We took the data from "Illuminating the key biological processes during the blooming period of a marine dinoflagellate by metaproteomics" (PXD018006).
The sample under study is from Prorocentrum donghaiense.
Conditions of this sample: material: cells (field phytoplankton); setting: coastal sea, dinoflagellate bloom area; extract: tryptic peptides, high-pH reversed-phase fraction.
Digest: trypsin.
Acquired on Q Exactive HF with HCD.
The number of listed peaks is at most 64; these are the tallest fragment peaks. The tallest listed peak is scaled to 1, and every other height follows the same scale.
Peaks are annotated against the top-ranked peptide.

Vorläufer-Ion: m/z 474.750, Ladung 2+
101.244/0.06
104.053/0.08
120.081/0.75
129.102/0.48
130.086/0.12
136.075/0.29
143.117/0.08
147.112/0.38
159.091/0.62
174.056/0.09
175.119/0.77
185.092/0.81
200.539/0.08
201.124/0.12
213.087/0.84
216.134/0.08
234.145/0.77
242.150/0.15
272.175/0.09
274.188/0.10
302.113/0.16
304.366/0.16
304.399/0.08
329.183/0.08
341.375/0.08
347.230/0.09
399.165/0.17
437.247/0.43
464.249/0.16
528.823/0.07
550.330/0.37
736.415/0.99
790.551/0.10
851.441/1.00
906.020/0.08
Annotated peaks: imm Y at 136.075, imm W at 159.091, y1 at 175.119, a2 at 185.092, b2 at 213.087, y2 at 274.188, internal-DW at 302.113, b3 at 399.165, y3 at 437.247, y4 at 550.330, y5 at 736.415, y6 at 851.441
Candidate sequences:
1. PDWLYVR (99%)
Mods: none | Precursor neutral mass: 947.485 Da | Termini: one end was not made by the enzyme